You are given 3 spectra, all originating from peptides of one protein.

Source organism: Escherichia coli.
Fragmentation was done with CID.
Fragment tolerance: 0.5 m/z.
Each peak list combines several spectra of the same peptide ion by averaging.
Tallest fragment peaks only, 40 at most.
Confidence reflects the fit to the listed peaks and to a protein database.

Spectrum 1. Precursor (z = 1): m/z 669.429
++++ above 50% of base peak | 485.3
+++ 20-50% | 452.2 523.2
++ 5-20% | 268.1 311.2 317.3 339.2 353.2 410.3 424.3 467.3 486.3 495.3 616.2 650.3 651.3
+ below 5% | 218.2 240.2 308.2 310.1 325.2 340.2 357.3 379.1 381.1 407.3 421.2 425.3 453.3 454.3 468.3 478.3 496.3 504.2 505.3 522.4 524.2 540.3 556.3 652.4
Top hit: IAPAVAK
Match confidence: near certain, 99%
What each peak is: 424.3 [a_5], 452.2 [b_5], 453.3 [b_5 iso1], 485.3 [y_5], 486.3 [y_5 iso1], 495.3 [a_6], 505.3 [b_6-H2O], 523.2 [b_6], 524.2 [b_6 iso1]

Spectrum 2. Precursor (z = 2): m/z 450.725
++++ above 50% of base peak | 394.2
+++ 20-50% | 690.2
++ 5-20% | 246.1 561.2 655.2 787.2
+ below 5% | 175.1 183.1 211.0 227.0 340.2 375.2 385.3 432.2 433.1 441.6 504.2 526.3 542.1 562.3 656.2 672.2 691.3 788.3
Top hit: LPEGEEAR
Match confidence: near certain, 99%
What each peak is: 175.1 [y_1], 211.0 [b_2], 246.1 [y_2], 340.2 [b_3], 375.2 [y_3], 394.2 [y_7++], 441.6 [p-H2O++], 561.2 [y_5], 562.3 [y_5 iso1], 655.2 [b_6], 656.2 [b_6 iso1], 672.2 [y_6-H2O], 690.2 [y_6], 691.3 [y_6 iso1], 787.2 [y_7], 788.3 [y_7 iso1]

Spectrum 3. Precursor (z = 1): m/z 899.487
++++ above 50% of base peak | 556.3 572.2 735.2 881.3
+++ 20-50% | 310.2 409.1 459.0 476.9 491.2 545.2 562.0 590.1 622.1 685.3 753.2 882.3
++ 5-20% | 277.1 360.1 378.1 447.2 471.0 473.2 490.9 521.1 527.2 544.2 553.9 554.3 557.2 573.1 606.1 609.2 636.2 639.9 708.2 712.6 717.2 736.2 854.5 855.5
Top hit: LTEFVYK
Match confidence: near certain, 99%
What each peak is: 310.2 [y_2], 409.1 [y_3], 473.2 [b_4-H2O], 491.2 [b_4], 556.3 [y_4], 557.2 [y_4 iso1], 572.2 [b_5-H2O], 573.1 [b_5-H2O iso1], 590.1 [b_5], 685.3 [y_5], 735.2 [b_6-H2O], 736.2 [b_6-H2O iso1], 753.2 [b_6], 881.3 [p-H2O]

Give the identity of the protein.
NADP-dependent malic enzyme (maeB, P76558).

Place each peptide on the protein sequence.
IAPAVAK (392-398), LTEFVYK (420-426), LPEGEEAR (447-454).

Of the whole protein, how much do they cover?
3% (22 of 759 residues).